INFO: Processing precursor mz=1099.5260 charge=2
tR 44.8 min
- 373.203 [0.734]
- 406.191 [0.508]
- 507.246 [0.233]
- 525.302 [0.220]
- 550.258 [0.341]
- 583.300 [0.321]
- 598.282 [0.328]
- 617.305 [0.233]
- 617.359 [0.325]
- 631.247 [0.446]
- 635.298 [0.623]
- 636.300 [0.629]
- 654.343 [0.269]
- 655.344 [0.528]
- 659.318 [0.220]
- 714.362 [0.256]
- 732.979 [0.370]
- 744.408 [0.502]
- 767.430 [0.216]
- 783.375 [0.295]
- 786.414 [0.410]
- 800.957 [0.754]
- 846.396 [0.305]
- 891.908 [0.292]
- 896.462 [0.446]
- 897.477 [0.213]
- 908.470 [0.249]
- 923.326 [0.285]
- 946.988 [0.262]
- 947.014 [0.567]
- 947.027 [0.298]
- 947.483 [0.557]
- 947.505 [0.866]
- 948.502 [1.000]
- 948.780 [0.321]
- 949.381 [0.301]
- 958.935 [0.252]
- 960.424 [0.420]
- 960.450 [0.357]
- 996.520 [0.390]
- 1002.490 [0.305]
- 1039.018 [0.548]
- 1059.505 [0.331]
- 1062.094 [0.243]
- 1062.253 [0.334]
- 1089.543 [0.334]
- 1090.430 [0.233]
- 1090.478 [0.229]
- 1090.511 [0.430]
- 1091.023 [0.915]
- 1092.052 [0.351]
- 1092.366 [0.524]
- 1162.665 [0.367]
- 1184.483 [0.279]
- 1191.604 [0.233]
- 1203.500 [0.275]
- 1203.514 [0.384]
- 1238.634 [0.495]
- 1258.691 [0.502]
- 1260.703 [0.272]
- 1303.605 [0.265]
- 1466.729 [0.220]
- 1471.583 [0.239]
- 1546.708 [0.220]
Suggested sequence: APISGEVIEVNEDLDDEPEK
Certainty: 0.90
Modifications: none | Molecular formula: C93H148N22O39 | Calculated monoisotopic mass: 2197.0274 Da | Share of listed intensity explained: 19% | Bonds covered: 8 of 19 | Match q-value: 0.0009 | Protein match: Probable glycine cleavage system H protein (gcvH, A0ABY6HRU6) | Residues: 71-90 | Protein's organism: Candidatus Lokiarchaeum | Precursor neutral mass: 2197.037 Da | Order not shown by the fragments: A1-I3, S4-V7, N11-E12, D13-L14, D15-E17, P18-K20
Annotated peaks: y3 = 373.203, b7 = 654.343, b8 = 767.430, b9 = 896.462, y17++ = 958.935, y8 = 960.424, parent-H2O++ = 1090.511, parent-NH3++ = 1091.023, y10 = 1203.500, b12 = 1238.634, b14 = 1466.729

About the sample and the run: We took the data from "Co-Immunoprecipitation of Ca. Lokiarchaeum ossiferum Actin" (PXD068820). The sample was sourced from Candidatus Lokiarchaeum ossiferum. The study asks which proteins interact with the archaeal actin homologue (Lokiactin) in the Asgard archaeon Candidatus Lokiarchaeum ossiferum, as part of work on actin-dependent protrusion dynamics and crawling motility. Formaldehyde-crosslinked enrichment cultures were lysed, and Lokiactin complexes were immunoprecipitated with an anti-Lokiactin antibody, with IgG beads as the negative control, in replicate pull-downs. Mild formaldehyde crosslinking, detergent lysis, anti-Lokiactin or IgG magnetic-bead IP; on-bead LysC/trypsin digestion, C18 StageTips; nanoLC (Aurora C18, 60 min gradient) on timsTOF HT in DDA-PASEF mode; FragPipe label-free quantification. Conditions of this sample: material: formaldehyde-crosslinked cell lysate; treatment: IgG beads (control); extract: immunoprecipitation, on-bead digest. Enzyme used for proteolysis: trypsin. Which instrument? timsTOF HT.